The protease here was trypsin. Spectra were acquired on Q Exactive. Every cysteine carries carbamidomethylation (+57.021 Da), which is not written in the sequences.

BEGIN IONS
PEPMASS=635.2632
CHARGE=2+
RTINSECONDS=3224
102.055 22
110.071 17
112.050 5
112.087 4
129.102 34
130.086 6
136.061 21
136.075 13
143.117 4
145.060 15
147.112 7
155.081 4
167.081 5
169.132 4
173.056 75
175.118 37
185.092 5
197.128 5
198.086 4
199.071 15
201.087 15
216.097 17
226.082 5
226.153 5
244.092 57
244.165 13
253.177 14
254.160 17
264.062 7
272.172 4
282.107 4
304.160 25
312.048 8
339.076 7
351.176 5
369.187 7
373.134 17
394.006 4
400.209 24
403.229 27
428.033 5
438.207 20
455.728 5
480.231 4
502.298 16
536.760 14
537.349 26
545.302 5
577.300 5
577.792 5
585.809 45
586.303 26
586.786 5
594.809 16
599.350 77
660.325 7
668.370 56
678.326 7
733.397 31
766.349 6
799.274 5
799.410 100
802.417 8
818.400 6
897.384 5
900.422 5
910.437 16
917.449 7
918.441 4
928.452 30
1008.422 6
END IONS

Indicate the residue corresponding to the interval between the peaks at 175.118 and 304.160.
gap=129.042; residue=glutamate (E); residue mass=129.043

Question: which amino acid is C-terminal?
Arginine [R].

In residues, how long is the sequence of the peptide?
The peptide is 11 residues long.

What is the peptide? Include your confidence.
DGAEMS[+79.9663]PVVER
ID confidence: 0.99

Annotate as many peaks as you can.
102.055  immonium E
112.087  immonium R-NH3
145.060  a2
169.132  int. PV-CO
173.056  b2
175.118  y1
197.128  int. PV
201.087  int. AE
216.097  a3
226.082  b3-H2O
244.092  b3
304.160  y2
373.134  b4
400.209  y7-H3PO4++
403.229  y3
502.298  y4
599.350  y5
668.370  y6-H3PO4
766.349  y6
799.410  y7-H3PO4
897.384  y7
928.452  y8-H3PO4
1008.422  y8-H2O